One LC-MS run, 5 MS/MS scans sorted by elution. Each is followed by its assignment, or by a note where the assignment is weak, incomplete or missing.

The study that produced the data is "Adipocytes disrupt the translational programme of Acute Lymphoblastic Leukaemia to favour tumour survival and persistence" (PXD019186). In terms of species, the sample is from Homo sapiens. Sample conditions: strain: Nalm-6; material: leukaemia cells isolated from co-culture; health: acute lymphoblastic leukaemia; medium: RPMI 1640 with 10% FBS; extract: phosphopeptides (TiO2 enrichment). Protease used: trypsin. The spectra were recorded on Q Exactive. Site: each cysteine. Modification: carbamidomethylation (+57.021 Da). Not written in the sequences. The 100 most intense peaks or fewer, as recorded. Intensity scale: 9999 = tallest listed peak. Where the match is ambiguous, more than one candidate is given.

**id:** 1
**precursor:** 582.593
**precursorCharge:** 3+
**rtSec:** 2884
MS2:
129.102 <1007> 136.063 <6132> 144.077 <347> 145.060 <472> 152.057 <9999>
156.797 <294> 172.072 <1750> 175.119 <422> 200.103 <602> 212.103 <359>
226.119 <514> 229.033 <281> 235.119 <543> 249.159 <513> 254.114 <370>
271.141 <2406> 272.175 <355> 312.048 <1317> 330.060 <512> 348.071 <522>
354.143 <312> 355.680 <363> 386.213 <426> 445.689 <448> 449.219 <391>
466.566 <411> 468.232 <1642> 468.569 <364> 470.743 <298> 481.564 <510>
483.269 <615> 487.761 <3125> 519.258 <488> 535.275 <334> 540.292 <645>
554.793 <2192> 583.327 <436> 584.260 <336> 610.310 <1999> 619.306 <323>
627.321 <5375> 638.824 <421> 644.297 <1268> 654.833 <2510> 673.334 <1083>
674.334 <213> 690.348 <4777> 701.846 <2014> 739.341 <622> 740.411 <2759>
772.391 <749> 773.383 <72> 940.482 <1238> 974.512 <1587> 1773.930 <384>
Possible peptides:
  SGTGS[+79.9663]GGSTPHISGPGPGR | 99%
What each peak is: 175.119 y1; 386.213 y4; 483.269 y5; 540.292 y6; 627.321 y7; 740.411 y8; 974.512 y10; 487.761 y10++; 610.310 y13++; 638.824 y14++; 145.060 b2; 673.334 y15-H3PO4++; 701.846 y16-H3PO4++; 212.103 internal GPG

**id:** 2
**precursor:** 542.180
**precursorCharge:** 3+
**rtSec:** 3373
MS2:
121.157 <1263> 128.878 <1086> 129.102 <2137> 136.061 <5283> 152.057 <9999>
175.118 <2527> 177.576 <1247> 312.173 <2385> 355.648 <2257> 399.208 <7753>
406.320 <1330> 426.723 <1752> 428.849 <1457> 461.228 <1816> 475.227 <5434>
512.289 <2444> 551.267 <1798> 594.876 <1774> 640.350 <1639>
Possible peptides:
  S[+79.9663]CT[+79.9663]PS[+79.9663]PDQISHR | 95%
What each peak is: 175.118 y1; 312.173 y2; 399.208 y3; 512.289 y4; 640.350 y5; 426.723 y7++; 461.228 y8-H3PO4++

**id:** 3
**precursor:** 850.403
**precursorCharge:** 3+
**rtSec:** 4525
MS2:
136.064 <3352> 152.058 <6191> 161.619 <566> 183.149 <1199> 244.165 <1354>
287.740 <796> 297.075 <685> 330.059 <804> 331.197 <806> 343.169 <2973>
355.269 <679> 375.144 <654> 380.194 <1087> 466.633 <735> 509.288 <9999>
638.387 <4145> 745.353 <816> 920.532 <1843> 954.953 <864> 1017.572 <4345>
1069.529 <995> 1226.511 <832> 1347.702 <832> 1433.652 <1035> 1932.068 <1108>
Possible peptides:
  DSPLGPCRGES[+79.9663]PPTPPGQPPISPK isolated at M+1 | 40%
  DS[+79.9663]PLGPCRGESPPTPPGQPPISPK isolated at M+1 | 20%
Localization is not certain.
What each peak is, taking the likeliest candidate: 244.165 y2; 331.197 y3; 638.387 y6; 1017.572 y10; 509.288 y10++; 1433.652 b14-H3PO4; 380.194 internal PPGQ

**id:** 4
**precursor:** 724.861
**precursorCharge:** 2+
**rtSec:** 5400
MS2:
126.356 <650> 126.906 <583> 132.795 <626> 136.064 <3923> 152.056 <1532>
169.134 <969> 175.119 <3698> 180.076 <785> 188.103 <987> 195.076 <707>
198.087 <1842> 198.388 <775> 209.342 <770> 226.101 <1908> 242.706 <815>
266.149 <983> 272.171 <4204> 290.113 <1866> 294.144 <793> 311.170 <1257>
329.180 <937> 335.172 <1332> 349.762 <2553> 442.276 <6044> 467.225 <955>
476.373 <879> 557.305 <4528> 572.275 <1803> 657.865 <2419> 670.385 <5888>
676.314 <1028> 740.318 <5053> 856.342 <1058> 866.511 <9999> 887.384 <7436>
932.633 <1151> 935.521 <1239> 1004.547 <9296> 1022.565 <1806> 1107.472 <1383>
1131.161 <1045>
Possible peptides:
  QSISS[+79.9663]PVLDAVPR | 90%
  QSIS[+79.9663]SPVLDAVPR | 5%
Localization is not certain.
What each peak is, taking the likeliest candidate: 175.119 y1; 272.171 y2; 442.276 y4; 557.305 y5; 670.385 y6; 866.511 y8; 329.180 b3; 935.521 y9-H3PO4; 1022.565 y10-H3PO4; 198.087 b2-H2O; 311.170 b3-H2O; 188.103 a2

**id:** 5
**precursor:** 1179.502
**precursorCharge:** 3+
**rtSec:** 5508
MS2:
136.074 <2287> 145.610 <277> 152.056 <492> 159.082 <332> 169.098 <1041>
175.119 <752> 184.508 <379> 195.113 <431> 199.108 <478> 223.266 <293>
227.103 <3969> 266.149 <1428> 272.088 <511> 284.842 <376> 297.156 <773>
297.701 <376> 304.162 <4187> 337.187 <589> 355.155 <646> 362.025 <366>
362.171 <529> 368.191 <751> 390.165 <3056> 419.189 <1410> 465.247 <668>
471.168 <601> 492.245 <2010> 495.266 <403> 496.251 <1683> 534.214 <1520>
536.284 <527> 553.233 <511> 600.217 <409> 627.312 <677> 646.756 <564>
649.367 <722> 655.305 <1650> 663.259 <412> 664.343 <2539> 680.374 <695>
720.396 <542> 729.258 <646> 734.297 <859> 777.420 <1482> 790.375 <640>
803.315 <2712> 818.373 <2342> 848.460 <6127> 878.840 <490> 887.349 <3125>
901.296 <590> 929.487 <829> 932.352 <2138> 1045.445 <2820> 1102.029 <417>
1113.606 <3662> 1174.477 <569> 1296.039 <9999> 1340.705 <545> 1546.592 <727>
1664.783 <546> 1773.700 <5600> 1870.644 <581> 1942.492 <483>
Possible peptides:
  LAPAPAQAGAPPAPEYYPEEDEELES[+79.9663]AEDDER | 99%
What each peak is: 175.119 y1; 304.162 y2; 419.189 y3; 534.214 y4; 663.259 y5; 734.297 y6; 901.296 y7; 649.367 b7; 777.420 b9; 848.460 b10; 1113.606 b13; 803.315 y7-H3PO4; 932.352 y8-H3PO4; 1045.445 y9-H3PO4; 1174.477 y10-H3PO4; 1773.700 y15-H3PO4; 887.349 y15-H3PO4++; 1296.039 y22-H3PO4++; 169.098 internal AP; 195.113 internal PP; 199.108 internal PE-CO; 227.103 internal PE; 266.149 internal PAP; 297.156 internal PAQ; 337.187 internal APAP; 368.191 internal APAQ; 390.165 internal PEY; 465.247 internal PAPAQ; 492.245 internal PPAPE; 496.251 internal PAQAGA; 536.284 internal PAPAQA; 553.233 internal PEYY; 600.217 internal PEEDE; 655.305 internal PPAPEY; 729.258 internal PEEDEE; 136.074 Y immonium